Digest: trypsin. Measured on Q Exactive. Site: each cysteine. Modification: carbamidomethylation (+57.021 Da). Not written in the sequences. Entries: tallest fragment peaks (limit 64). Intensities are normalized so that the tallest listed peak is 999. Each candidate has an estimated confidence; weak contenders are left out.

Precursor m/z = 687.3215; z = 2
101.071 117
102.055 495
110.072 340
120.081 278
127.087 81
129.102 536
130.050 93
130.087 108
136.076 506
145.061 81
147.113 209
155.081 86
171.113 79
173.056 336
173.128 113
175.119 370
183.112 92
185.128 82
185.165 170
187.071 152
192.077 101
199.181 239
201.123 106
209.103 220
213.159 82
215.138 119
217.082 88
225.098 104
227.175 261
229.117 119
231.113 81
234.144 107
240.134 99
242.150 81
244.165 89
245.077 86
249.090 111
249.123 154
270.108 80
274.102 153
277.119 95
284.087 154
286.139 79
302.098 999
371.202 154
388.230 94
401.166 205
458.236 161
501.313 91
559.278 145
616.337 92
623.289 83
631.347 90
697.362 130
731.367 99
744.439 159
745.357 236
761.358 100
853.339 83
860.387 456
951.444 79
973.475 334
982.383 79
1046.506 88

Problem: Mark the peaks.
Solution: 147.11 [y1], 234.14 [y2], 371.20 [y3], 458.24 [y4], 559.28 [y5], 745.36 [y6], 860.39 [y7], 973.48 [y8], 173.06 [b2], 302.10 [b3], 401.17 [b4], 129.10 [y1-H2O], 130.09 [y1-NH3], 284.09 [b3-H2O], 145.06 [a2], 274.10 [a3], 286.14 [internal-GEV], 102.06 [E immonium], 110.07 [H immonium]

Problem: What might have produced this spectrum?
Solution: DGEVIDWTSHSK
How sure: confident, 99%

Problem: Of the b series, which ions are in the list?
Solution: b2, b3 and b4.

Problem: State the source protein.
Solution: Nucleoside diphosphate kinase (PANT1444_LOCUS17155, A0A7S0HS77), residues 176 to 187.